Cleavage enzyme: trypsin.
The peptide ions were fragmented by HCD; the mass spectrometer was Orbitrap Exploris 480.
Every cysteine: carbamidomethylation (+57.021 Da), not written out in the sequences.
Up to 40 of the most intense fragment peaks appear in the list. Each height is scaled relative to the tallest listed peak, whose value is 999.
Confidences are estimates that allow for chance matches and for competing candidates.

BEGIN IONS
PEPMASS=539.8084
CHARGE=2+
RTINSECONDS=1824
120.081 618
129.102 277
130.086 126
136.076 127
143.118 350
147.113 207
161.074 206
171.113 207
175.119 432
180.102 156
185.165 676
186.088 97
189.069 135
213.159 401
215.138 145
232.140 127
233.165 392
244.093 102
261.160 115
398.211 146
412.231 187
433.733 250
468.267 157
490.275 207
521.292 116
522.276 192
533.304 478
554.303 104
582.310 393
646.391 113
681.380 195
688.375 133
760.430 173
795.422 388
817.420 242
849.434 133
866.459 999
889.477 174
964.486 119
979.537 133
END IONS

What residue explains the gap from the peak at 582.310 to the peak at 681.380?
The spacing comes out at 99.070. That corresponds to valine (V), residue mass 99.068.

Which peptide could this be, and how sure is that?
- VLANVNHVGR	0.99

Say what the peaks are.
[(175.119, "y1"), (185.165, "a2"), (186.088, "internal-AN"), (213.159, "b2"), (232.140, "y2"), (398.211, "y7²⁺"), (433.733, "y8²⁺"), (468.267, "y4"), (490.275, "y9²⁺"), (582.310, "y5"), (681.380, "y6"), (795.422, "y7"), (849.434, "y8-NH3"), (866.459, "y8"), (979.537, "y9")]

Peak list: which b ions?
b2.

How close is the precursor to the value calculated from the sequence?
Referenced to the computed m/z of 539.8094, the error is -1.9 ppm.

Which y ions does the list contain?
y1, y2, y4, y5, y6, y7, y8 and y9.

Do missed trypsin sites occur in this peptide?
The peptide contains none.